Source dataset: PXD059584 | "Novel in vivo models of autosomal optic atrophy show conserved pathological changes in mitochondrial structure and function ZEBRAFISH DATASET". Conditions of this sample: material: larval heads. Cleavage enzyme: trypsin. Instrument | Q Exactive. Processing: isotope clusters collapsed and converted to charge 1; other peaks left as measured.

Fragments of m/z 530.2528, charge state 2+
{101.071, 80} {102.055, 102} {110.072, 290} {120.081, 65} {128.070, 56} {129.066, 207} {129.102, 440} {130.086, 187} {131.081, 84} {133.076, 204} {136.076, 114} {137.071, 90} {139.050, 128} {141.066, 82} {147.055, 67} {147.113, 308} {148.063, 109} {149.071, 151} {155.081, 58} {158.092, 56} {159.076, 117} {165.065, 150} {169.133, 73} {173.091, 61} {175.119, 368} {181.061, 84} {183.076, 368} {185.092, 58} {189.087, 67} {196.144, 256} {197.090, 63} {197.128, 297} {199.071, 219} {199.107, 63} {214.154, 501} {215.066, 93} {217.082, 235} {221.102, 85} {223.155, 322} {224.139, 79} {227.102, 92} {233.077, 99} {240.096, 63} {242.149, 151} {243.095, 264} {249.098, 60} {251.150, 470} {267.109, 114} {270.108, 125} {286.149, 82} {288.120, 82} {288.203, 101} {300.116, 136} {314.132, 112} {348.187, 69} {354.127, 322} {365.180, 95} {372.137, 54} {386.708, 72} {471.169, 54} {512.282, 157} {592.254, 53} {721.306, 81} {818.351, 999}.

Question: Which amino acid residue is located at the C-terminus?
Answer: Residue: lysine (K).

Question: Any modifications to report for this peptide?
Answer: No, there is none to report.

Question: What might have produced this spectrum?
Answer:
* QIPEEDSNK, firm

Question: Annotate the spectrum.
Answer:
- a1, 101.071
- immonium E, 102.055
- y1-H2O, 129.102
- y1-NH3, 130.086
- y1, 147.113
- a2, 214.154
- b2-H2O, 224.139
- b2, 242.149
- y5-NH3++, 288.120
- y3, 348.187
- PEED internal, 471.169
- y5, 592.254
- y6, 721.306
- y7, 818.351

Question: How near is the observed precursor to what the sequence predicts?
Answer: Referenced to the computed m/z of 530.2513, the error is +2.9 ppm.

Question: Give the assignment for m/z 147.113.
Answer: The identity of the m/z 147.113 peak is y1: the last residue (K), charge 1+.

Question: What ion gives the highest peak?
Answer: What appears at m/z 818.351 is y7, namely the last 7 residues (PEEDSNK), charge 1+.